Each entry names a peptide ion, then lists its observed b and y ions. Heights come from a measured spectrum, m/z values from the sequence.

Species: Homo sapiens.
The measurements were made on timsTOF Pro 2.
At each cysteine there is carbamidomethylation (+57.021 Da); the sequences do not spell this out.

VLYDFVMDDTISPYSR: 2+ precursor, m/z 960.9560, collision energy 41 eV
213.160;16 [b(2)] | 376.223;39 [b(3)]
425.214;36 [y(3)] | 491.250;28 [b(4)]
522.267;62 [y(4)] | 609.299;100 [y(5)]
638.318;78 [b(5)] | 722.383;23 [y(6)]
737.387;41 [b(6)] | 823.431;38 [y(7)]
868.427;23 [b(7)] | 938.458;22 [y(8)]
983.454;50 [b(8)] | 1053.485;18 [y(9)]
1098.481;23 [b(9)] | 1184.525;39 [y(10)]
1199.529;7 [b(10)] | 1283.594;32 [y(11)]
1312.613;29 [b(11)] | 1399.645;10 [b(12)]
1430.662;13 [y(12)] | 1545.689;14 [y(13)]

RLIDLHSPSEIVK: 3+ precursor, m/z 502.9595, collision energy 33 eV
246.181;13 [y(2)] | 270.192;5 [b(2)]
359.265;7 [y(3)] | 374.727;11 [b(6)²⁺]
380.216;6 [y(7)²⁺] | 383.277;7 [b(3)]
418.243;10 [b(7)²⁺] | 448.745;4 [y(8)²⁺]
466.769;12 [b(8)²⁺] | 488.308;4 [y(4)]
498.303;100 [b(4)] | 510.285;14 [b(9)²⁺]
574.807;14 [b(10)²⁺] | 575.340;7 [y(5)]
611.388;55 [b(5)] | 619.343;4 [y(11)²⁺]
631.349;4 [b(11)²⁺] | 672.393;8 [y(6)]
748.446;16 [b(6)] | 759.425;2 [y(7)]
835.478;12 [b(7)] | 896.484;2 [y(8)]
1009.568;2 [y(9)] | 1019.563;3 [b(9)]
1148.606;3 [b(10)] | 1237.679;3 [y(11)]

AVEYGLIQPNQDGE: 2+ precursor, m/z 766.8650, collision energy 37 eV
448.167;26 [y(4)] | 463.219;89 [b(4)]
520.240;100 [b(5)] | 633.324;76 [b(6)]
659.263;66 [y(6)] | 746.408;10 [b(7)]
787.322;43 [y(7)] | 874.467;24 [b(8)]
1085.563;23 [b(10)]

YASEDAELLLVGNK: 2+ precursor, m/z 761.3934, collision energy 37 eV
318.177;93 [y(3)] | 417.246;70 [y(4)]
530.330;64 [y(5)] | 566.209;84 [b(5)]
637.246;66 [b(6)] | 643.414;68 [y(6)]
756.498;57 [y(7)] | 766.289;88 [b(7)]
885.540;68 [y(8)] | 956.578;85 [y(9)]
992.457;76 [b(9)] | 1071.604;45 [y(10)]
1200.647;100 [y(11)] | 1287.679;91 [y(12)]
1358.716;64 [y(13)]

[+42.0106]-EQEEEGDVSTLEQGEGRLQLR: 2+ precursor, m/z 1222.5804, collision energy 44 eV
288.203;57 [y(2)] | 558.204;84 [b(4)]
687.247;100 [b(5)] | 1045.396;44 [b(9)]
1185.633;94 [y(10)] | 1259.527;66 [b(11)]
1298.718;47 [y(11)] | 1399.765;67 [y(12)]

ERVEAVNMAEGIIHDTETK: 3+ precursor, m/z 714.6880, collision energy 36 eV
248.160;21 [y(2)] | 286.151;16 [b(2)]
365.672;38 [y(6)²⁺] | 377.203;29 [y(3)]
385.219;10 [b(3)] | 399.709;40 [b(7)²⁺]
422.214;31 [y(7)²⁺] | 465.229;45 [b(8)²⁺]
478.251;38 [y(4)] | 478.756;18 [y(8)²⁺]
500.748;21 [b(9)²⁺] | 507.267;46 [y(9)²⁺]
514.262;21 [b(4)] | 565.269;13 [b(10)²⁺]
571.788;27 [y(10)²⁺] | 585.299;42 [b(5)]
593.278;43 [y(5)] | 593.780;31 [b(11)²⁺]
607.307;29 [y(11)²⁺] | 650.322;12 [b(12)²⁺]
672.827;18 [y(12)²⁺] | 684.367;81 [b(6)]
706.864;12 [b(13)²⁺] | 729.848;13 [y(13)²⁺]
730.337;85 [y(6)] | 775.393;10 [b(14)²⁺]
798.410;100 [b(7)] | 814.901;10 [y(15)²⁺]
832.907;14 [b(15)²⁺] | 843.421;82 [y(7)]
883.431;10 [b(16)²⁺] | 928.957;14 [y(17)²⁺]
929.451;46 [b(8)] | 947.952;31 [b(17)²⁺]
956.505;4 [y(8)] | 998.476;17 [b(18)²⁺]
1000.488;38 [b(9)] | 1013.526;30 [y(9)]
1129.531;25 [b(10)] | 1142.569;35 [y(10)]
1186.552;24 [b(11)] | 1213.606;13 [y(11)]
1299.636;8 [b(12)] | 1344.646;8 [y(12)]
1412.720;10 [b(13)]

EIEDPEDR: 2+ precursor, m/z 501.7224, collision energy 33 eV
290.146;16 [y(2)] | 419.188;13 [y(3)]
487.203;12 [b(4)] | 516.241;100 [y(4)]
631.268;16 [y(5)] | 760.311;38 [y(6)]
873.395;11 [y(7)]

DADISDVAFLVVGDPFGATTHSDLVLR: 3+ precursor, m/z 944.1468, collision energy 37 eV
302.098;26 [b(3)] | 415.182;100 [b(4)]
502.214;99 [b(5)] | 707.378;88 [y(13)²⁺]
716.310;81 [b(7)] | 764.891;53 [y(14)²⁺]
787.347;96 [b(8)] | 793.402;57 [y(15)²⁺]
892.471;13 [y(17)²⁺] | 934.415;84 [b(9)]
949.013;90 [y(18)²⁺] | 1047.499;64 [b(10)]
1058.065;96 [y(20)²⁺] | 1208.629;90 [y(23)²⁺]
1322.684;57 [y(25)²⁺]

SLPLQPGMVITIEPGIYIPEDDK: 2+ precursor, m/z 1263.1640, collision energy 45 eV
411.260;99 [b(4)] | 539.319;49 [b(5)]
603.262;100 [y(5)] | 693.393;22 [b(7)]
716.346;61 [y(6)] | 824.433;45 [b(8)]
923.502;53 [b(9)] | 992.494;49 [y(8)]
1036.586;51 [b(10)] | 1137.634;21 [b(11)]
1146.568;49 [y(10)] | 1250.718;85 [b(12)]
1275.610;61 [y(11)] | 1602.826;59 [y(14)]

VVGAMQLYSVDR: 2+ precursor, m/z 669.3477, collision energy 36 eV
256.166;72 [b(3)] | 290.146;27 [y(2)]
327.203;48 [b(4)] | 389.214;24 [y(3)]
458.243;4 [b(5)] | 476.246;72 [y(4)]
586.302;21 [b(6)] | 639.310;65 [y(5)]
699.386;17 [b(7)] | 752.394;5 [y(6)]
862.449;33 [b(8)] | 880.452;76 [y(7)]
949.481;24 [b(9)] | 1011.493;91 [y(8)]
1082.530;25 [y(9)] | 1139.551;100 [y(10)]
1238.620;15 [y(11)]

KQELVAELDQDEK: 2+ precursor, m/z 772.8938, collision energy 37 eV
386.203;50 [b(3)] | 391.182;52 [y(3)]
499.287;48 [b(4)] | 598.356;46 [b(5)]
634.268;48 [y(5)] | 669.393;44 [b(6)]
747.352;58 [y(6)] | 798.436;28 [b(7)]
876.395;10 [y(7)] | 911.520;46 [b(8)]
947.432;20 [y(8)] | 1046.500;100 [y(9)]

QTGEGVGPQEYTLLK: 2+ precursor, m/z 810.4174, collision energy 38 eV
260.197;30 [y(2)] | 287.135;28 [b(3)]
416.178;100 [b(4)] | 474.329;55 [y(4)]
572.267;31 [b(6)] | 629.289;6 [b(7)]
637.392;35 [y(5)] | 894.493;12 [y(7)]
991.546;20 [y(8)] | 1048.567;56 [y(9)]
1146.506;6 [b(11)] | 1147.636;22 [y(10)]
1204.657;33 [y(11)]